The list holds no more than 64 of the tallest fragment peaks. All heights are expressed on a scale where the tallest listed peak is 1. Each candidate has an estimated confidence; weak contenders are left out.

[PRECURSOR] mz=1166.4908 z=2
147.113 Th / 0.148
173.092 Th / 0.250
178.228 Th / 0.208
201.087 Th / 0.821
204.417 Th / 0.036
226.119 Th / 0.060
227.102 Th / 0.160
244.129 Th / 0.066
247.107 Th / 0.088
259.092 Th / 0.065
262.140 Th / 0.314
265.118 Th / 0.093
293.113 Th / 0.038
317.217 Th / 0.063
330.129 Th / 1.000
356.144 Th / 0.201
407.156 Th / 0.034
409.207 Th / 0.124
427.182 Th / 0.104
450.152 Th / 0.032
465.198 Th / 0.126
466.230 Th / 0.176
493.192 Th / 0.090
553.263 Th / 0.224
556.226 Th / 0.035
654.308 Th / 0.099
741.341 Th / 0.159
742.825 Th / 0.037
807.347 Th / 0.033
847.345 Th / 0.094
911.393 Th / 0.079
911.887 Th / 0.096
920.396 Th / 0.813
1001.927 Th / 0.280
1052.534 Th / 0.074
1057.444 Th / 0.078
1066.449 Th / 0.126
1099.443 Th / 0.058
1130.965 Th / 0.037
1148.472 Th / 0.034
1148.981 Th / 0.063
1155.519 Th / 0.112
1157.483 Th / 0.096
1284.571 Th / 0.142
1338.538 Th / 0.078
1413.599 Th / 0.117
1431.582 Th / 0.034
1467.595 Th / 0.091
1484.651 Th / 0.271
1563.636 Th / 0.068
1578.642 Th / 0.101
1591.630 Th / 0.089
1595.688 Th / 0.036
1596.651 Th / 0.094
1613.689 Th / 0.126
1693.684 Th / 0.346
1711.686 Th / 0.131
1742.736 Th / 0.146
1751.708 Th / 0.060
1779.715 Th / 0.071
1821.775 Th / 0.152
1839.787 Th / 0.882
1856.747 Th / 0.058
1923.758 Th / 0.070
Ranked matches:
#1 AEEYPEEAEEREESTSGFDK (99%)
Mods: none
Theoretical neutral mass: 2330.9663 Da
Bond coverage: 17 of 19
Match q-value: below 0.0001
Protein match: Thyroid hormone receptor-associated protein 3 (Thrap3, Q569Z6)
Position in protein: 789-808
Observed mass: 2330.967 Da
Residues the ladder does not order: R11-E13
What each peak is: 147.113 -> y(1); 262.140 -> y(2); 409.207 -> y(3); 466.230 -> y(4); 553.263 -> y(5); 654.308 -> y(6); 741.341 -> y(7); 1155.519 -> y(10); 1284.571 -> y(11); 1413.599 -> y(12); 1484.651 -> y(13); 742.825 -> y(13)++; 1613.689 -> y(14); 807.347 -> y(14)++; 1742.736 -> y(15); 1839.787 -> y(16); 920.396 -> y(16)++; 1001.927 -> y(17)++; 1066.449 -> y(18)++; 1130.965 -> y(19)++; 201.087 -> b(2); 330.129 -> b(3); 493.192 -> b(4); 1591.630 -> b(13); 1779.715 -> b(15); 1923.758 -> b(17); 244.129 -> y(2)-H2O; 1595.688 -> y(14)-H2O; 1596.651 -> y(14)-NH3; 1821.775 -> y(16)-H2O; 911.393 -> y(16)-H2O++; 911.887 -> y(16)-NH3++; 1057.444 -> y(18)-H2O++; 173.092 -> a(2); 465.198 -> a(4); 1563.636 -> a(13); 1157.483 -> parent-H2O++; 227.102 -> int. PE; 259.092 -> int. EE; 265.118 -> int. EY-CO; 293.113 -> int. EY; 356.144 -> int. PEE; 407.156 -> int. SGFD; 427.182 -> int. PEEA; 556.226 -> int. PEEAE

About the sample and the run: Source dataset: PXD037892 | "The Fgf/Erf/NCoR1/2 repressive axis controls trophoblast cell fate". This one is from Mus musculus. Sample conditions: strain: TSGFP trophoblast stem cell line; material: trophoblast stem cells; genotype: Tbl1x-3xFlag overexpression; treatment: PD0325901; dose: 3 µM; extract: anti-FLAG co-immunoprecipitation of nuclear extract, on-bead digest; method: Orbitrap Fusion Lumos. Proteins were subjected to digestion with trypsin. Precursor fragmentation: HCD.